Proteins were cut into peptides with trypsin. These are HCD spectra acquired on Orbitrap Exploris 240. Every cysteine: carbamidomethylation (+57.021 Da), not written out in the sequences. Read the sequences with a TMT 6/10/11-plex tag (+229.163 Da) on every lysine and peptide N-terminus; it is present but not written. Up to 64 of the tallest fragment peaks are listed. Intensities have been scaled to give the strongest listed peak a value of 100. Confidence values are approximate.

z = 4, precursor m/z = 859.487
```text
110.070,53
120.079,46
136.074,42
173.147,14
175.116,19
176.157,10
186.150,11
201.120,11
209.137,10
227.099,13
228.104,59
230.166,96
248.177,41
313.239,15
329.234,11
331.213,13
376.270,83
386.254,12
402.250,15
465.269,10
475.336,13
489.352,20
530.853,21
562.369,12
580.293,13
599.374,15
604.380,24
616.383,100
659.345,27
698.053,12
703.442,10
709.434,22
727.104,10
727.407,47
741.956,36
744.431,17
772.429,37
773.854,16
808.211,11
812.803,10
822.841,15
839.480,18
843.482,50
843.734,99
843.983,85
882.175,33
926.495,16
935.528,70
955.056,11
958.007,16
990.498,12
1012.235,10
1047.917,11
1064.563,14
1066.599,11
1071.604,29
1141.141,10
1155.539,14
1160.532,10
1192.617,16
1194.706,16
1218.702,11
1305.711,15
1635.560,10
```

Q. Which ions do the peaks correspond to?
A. y1 = 376.270 | y2 = 475.336 | y3 = 562.369 | y4 = 709.434 | y6 = 935.528 | y7 = 1064.563 | y8 = 1192.617 | y9 = 1305.711 | b1 = 331.213 | b2 = 402.250 | b5 = 727.407 | b7^2 = 599.374 | precursor-64^4 = 843.482 | imm. F = 120.079 | tag ion = 230.166 | precursor-64^4+i = 843.734 | precursor-64^4+2i = 843.983

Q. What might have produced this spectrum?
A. {"TAPLDLKAEIM(ox)KDLQEPEFSVK": 0.99}

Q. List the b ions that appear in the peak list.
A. b1, b2, b5 and b7.

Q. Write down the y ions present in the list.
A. y1, y2, y3, y4, y6, y7, y8 and y9.

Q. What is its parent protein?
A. Histamine N-methyltransferase (Hnmt, Q91VF2), residues 254 to 275.